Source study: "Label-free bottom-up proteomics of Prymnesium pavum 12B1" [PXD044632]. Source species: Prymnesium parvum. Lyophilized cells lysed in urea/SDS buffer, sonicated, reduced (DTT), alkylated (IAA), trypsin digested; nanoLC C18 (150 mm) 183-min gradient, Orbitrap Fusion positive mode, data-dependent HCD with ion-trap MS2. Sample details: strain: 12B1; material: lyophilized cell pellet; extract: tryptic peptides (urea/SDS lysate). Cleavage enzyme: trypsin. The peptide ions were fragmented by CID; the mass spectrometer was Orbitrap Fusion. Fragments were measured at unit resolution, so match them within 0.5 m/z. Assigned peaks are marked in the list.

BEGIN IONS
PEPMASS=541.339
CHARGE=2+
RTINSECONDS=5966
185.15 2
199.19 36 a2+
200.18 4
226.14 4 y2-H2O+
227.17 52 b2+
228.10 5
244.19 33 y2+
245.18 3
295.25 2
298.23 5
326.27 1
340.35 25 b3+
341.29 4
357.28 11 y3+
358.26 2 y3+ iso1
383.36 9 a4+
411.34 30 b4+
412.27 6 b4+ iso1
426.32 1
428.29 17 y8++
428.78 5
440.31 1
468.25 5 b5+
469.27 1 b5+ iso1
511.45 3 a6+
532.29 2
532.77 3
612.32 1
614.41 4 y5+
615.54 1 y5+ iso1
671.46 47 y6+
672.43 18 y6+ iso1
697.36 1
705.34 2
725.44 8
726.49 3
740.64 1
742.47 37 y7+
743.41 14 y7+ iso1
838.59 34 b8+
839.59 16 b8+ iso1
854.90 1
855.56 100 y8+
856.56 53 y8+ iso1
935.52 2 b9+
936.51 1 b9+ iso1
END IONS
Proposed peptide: LILAGAWIPK
Match confidence: 99%
Mods: none | Chemical formula: C54H88N12O11 | Calculated mass: 1080.6696 Da | Cleavages seen: 7 of 9 | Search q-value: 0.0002 | Protein: Uncharacterized protein (AB1Y20_009044, A0AB34JZM0) | Residues: 316-325 | Observed mass: 1080.663 Da